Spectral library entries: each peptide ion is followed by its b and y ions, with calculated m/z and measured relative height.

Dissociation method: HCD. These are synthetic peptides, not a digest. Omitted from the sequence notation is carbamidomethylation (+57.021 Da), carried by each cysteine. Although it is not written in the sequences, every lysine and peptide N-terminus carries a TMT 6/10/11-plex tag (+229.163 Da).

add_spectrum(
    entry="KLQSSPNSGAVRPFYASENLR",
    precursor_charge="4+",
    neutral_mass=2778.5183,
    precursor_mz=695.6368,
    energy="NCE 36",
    peaks={1246.669: (0.111, "b_19^2"), 1189.647: (0.078, "b_18^2"), 1097.056: (0.222, "y_20^2"), 1096.542: (1.000, "y_9"), 1081.610: (0.033, "b_16^2"), 1040.514: (0.178, "y_19^2"), 1002.635: (0.122, "b_5"), 999.489: (0.122, "y_8"), 976.485: (0.489, "y_18^2"), 932.969: (0.244, "y_17^2"), 889.453: (0.767, "y_16^2"), 869.143: (0.233, "b_20^3"), 852.421: (0.233, "y_7"), 840.926: (0.200, "y_15^2"), 831.448: (0.456, "b_19^3"), 828.571: (0.044, "b_3"), 793.434: (0.456, "b_18^3"), 783.905: (0.200, "y_14^2"), 764.448: (0.200, "b_11^2"), 750.420: (0.244, "b_17^3"), 740.389: (0.144, "y_13^2"), 721.409: (0.189, "b_16^3"), 714.914: (0.633, "b_10^2"), 711.878: (0.033, "y_12^2"), 700.512: (0.033, "b_2"), 697.730: (0.111, "b_15^3"), 689.358: (0.233, "y_6"), 679.396: (0.511, "b_9^2"), 676.359: (0.067, "y_11^2"), 650.885: (0.144, "b_8^2"), 643.375: (0.067, "b_14^3"), 626.825: (0.033, "y_10^2"), 622.315: (0.022, "y_17^3"), 618.321: (0.222, "y_5"), 607.369: (0.233, "b_7^2"), 593.304: (0.033, "y_16^3"), 587.428: (0.067, "b_1"), 562.002: (0.622, "b_12^3"), 550.347: (0.022, "b_6^2"), 548.775: (0.078, "y_9^2"), 531.289: (0.033, "y_4"), 501.821: (0.633, "b_5^2"), 458.305: (0.367, "b_4^2"), 414.789: (0.556, "b_3^2"), 402.246: (0.233, "y_3"), 350.760: (0.200, "b_2^2"), 294.218: (0.211, "b_1^2"), 288.203: (0.056, "y_2"), 175.119: (0.556, "y_1")}
)

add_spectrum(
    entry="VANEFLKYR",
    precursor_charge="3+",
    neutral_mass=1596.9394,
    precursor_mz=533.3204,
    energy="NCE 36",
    peaks={903.514: (0.053, "b_6"), 808.524: (0.053, "y_4"), 790.430: (0.263, "b_5"), 712.421: (0.474, "b_8^2"), 695.440: (0.105, "y_3"), 643.361: (1.000, "b_4"), 635.361: (0.526, "y_8^2"), 630.889: (0.526, "b_7^2"), 542.821: (0.053, "y_6^2"), 514.319: (0.474, "b_3"), 478.300: (0.790, "y_5^2"), 404.766: (0.105, "y_4^2"), 400.276: (0.263, "b_2"), 348.224: (0.053, "y_3^2"), 338.182: (0.158, "y_2"), 329.239: (0.421, "b_1"), 175.119: (0.947, "y_1")}
)

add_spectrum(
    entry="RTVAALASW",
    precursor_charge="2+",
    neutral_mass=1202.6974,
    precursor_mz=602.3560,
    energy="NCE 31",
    peaks={999.615: (0.230, "b_8"), 912.583: (0.450, "b_7"), 841.546: (0.330, "b_6"), 728.462: (0.230, "b_5"), 657.424: (0.060, "b_4"), 586.387: (0.030, "b_3"), 500.311: (0.780, "b_8^2"), 487.319: (0.010, "b_2"), 476.250: (0.010, "y_4"), 456.795: (1.000, "b_7^2"), 421.276: (0.590, "b_6^2"), 386.271: (0.040, "b_1"), 364.734: (0.210, "b_5^2"), 363.166: (0.050, "y_3"), 329.216: (0.040, "b_4^2"), 292.129: (0.680, "y_2"), 205.097: (0.560, "y_1")}
)